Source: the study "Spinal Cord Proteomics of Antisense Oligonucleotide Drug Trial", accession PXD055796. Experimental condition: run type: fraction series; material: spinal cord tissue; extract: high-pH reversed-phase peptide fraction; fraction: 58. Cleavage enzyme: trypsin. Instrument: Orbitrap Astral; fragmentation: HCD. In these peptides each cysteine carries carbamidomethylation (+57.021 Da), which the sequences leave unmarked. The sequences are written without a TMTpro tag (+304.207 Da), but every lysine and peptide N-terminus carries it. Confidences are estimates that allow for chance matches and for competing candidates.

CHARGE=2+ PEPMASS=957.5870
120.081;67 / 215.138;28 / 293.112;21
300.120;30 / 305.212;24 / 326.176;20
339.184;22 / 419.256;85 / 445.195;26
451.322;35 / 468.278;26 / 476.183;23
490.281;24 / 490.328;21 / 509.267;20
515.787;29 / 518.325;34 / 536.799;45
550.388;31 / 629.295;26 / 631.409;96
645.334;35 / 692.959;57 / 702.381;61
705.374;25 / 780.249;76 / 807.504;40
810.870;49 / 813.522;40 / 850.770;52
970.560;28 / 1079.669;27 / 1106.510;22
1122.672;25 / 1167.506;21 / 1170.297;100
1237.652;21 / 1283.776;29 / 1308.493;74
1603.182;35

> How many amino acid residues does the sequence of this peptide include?
The peptide has 11 residues.

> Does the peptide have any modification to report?
No, there is none to report.

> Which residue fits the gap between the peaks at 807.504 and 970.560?
The gap is 163.056, which matches tyrosine (Y), residue mass 163.063.

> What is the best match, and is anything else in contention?
1. NVLVTIYWLGK - almost certain, 99%

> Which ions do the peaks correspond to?
- tag ion, 305.212
- b1, 419.256
- y1, 451.322
- a2, 490.328
- b2, 518.325
- b3, 631.409
- y4, 807.504
- b5-H2O, 813.522
- y5, 970.560
- y8, 1283.776

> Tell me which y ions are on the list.
y1, y4, y5 and y8.

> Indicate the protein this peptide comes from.
LIM and calponin homology domains-containing protein 1 (LIMCH1, Q9UPQ0), residues 125 to 135.